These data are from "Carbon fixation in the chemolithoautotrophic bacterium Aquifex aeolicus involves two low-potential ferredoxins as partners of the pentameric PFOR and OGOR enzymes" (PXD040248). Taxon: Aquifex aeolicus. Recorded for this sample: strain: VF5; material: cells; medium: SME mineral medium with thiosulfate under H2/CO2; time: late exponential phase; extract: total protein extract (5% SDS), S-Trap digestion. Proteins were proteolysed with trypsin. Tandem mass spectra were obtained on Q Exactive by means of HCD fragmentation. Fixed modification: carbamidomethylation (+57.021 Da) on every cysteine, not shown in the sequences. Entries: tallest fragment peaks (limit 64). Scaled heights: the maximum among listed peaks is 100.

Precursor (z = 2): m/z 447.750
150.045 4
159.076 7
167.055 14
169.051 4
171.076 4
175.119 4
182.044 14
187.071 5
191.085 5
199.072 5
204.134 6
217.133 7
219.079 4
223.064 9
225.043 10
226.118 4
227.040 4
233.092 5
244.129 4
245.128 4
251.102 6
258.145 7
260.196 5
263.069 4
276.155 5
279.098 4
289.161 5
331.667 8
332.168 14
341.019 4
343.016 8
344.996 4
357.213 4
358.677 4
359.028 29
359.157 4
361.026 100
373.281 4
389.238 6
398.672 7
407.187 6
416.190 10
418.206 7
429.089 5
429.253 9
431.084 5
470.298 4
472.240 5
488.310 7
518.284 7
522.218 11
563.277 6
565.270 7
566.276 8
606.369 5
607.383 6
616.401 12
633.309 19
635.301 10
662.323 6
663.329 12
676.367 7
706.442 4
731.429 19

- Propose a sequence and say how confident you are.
  YDKDILK
How sure: good

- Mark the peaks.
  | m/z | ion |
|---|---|
| 251.102 | a2 |
| 260.196 | y2 |
| 279.098 | b2 |
| 357.213 | y6-H2O 2+ |
| 373.281 | y3 |
| 407.187 | b3 |
| 470.298 | y4-H2O |
| 488.310 | y4 |
| 522.218 | b4 |
| 616.401 | y5 |
| 635.301 | b5 |
| 731.429 | y6 |

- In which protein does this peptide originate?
  Uncharacterized protein aq_1791 (aq_1791, O67660), residues 56 to 62.

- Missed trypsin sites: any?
  Yes: after K3 (1 in all).

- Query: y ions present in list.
  y2, y3, y4, y5 and y6.

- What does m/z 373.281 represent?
  What appears at m/z 373.281 is y3, namely the last 3 residues (ILK), charge 1+.